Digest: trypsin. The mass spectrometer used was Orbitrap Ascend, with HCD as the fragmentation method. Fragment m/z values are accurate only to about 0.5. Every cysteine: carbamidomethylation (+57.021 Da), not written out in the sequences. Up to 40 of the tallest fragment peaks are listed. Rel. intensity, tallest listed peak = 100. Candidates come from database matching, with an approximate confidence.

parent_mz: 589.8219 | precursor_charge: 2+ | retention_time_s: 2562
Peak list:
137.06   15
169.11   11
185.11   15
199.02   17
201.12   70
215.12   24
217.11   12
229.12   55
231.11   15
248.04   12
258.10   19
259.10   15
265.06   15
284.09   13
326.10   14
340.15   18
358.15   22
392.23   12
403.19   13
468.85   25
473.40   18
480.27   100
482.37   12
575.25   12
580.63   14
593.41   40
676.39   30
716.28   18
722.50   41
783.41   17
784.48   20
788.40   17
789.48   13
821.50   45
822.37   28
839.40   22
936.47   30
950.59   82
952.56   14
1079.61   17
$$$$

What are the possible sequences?
VEEVELPVEK[+8.0142]
Confidence: very high
Runners-up: none in contention

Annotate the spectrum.
480.27 y4
950.59 y8
201.12 a2
229.12 b2
821.50 y7
722.50 y6
593.41 y5
822.37 y7 isotope
358.15 b3
340.15 b3-H2O
1079.61 y9
137.06 y1-H2O
284.09 y2